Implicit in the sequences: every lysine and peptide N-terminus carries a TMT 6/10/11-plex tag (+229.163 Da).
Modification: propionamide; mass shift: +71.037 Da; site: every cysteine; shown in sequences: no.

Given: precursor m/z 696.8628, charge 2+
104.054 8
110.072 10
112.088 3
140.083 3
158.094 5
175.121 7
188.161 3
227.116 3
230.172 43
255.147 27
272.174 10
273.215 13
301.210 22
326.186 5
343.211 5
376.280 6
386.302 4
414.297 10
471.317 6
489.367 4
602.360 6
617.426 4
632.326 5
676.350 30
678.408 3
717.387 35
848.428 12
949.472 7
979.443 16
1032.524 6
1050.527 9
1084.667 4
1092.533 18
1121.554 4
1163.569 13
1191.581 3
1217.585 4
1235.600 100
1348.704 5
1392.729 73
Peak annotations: {"y1 +R": 175.121, "y2 +P": 272.174, "y3 +A": 343.211, "y6 +MTT": 676.350, "y9 +GMD": 979.443, "y10 +L": 1092.533, "b1 +A": 301.210, "b2 +L": 414.297, "b3 +G": 471.317, "b4 +M": 602.360, "b5 +D": 717.387, "b6 +M": 848.428, "b7 +T": 949.472, "b8 +T": 1050.527, "b9 +A": 1121.554, "y1-NH3": 158.094, "y2-NH3": 255.147, "y3-NH3": 326.186, "b8-H2O": 1032.524, "a1": 273.215, "a2": 386.302, "parent": 1392.729, "imm. M": 104.054, "imm. R-NH3": 112.088, "cleaved tag": 230.172}
Proposed peptide: ALGMDMTTAPR
Conf.: very high
Chemical formula: C55[13C]4H102N15[15N]O18S2
Calculated monoisotopic mass: 1391.7104 Da
Explained intensity: 69%
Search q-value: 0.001
Precursor neutral mass: 1391.711 Da
Order not shown by the fragments: none

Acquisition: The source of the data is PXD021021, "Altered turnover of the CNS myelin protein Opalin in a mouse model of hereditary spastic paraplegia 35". Sample species: Mus musculus. Sample details: material: brain myelin; mixed conditions: wild type and FA2H knockout at 6, 13 and 17 months. Protease: trypsin. Run on LTQ Orbitrap Velos. Fragment peaks have been charge-reduced to 1+ wherever their charge could be determined.